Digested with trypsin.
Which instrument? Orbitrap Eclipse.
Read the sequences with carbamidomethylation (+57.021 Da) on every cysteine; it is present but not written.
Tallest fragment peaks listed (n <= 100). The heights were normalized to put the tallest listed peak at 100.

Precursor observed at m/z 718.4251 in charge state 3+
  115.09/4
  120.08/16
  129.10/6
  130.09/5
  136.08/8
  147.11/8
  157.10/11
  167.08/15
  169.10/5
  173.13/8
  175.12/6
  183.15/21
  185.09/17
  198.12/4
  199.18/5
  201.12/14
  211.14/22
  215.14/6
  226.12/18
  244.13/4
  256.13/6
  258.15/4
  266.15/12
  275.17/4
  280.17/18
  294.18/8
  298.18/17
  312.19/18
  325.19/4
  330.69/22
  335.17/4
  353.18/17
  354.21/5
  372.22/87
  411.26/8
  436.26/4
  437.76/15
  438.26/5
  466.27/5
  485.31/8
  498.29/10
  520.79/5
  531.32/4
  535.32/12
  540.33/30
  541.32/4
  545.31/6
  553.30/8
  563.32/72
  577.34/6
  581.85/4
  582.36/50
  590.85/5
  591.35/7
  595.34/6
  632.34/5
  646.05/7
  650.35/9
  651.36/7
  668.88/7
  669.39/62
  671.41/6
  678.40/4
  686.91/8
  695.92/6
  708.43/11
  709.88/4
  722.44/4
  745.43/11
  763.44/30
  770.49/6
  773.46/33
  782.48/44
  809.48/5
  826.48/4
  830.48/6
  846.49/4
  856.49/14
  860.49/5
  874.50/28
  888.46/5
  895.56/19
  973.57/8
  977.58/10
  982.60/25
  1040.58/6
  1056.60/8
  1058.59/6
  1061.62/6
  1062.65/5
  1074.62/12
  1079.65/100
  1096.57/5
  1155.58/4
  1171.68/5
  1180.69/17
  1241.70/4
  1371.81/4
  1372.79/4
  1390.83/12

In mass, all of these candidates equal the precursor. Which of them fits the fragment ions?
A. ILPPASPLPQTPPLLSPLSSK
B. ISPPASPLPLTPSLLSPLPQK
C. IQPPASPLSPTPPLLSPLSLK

Answer: B
Matches (b and y ions) = 2 for A, 25 for B and 2 for C.

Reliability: almost certain
Identified fragments:
ion	m/z
y1-H2O	129.10
y1-NH3	130.09
y1	147.11
int. SP-CO	157.10
int. SP-H2O	167.08
int. PA	169.10
a2	173.13
int. PL-CO	183.15
int. SP	185.09
int. PQ-CO	198.12
b2	201.12
int. PL	211.14
int. LT	215.14
int. PQ	226.12
int. PAS	256.13
y2-NH3	258.15
int. PPA	266.15
y2	275.17
b3-H2O	280.17
int. PLT-H2O	294.18
b3	298.18
int. PLT	312.19
int. SPPA	353.18
y3-H2O	354.21
y3	372.22
int. PSLL	411.26
int. PLPQ	436.26
b5	466.27
y4	485.31
int. PSLLS	498.29
y10-H2O^2	531.32
y10^2	540.33
b6	553.30
int. PPASPL	563.32
y11-H2O^2	581.85
y5	582.36
y11^2	590.85
y11^2+i	591.35
int. PSLLSP	595.34
b7-H2O	632.34
b7	650.35
y6	669.39
y13-H2O^2	686.91
y13^2	695.92
b8	763.44
y7	782.48
b9	860.49
y8	895.56
b10	973.57
y9	982.60
b11	1074.62
y10	1079.65
b12	1171.68
y11	1180.69
y13	1390.83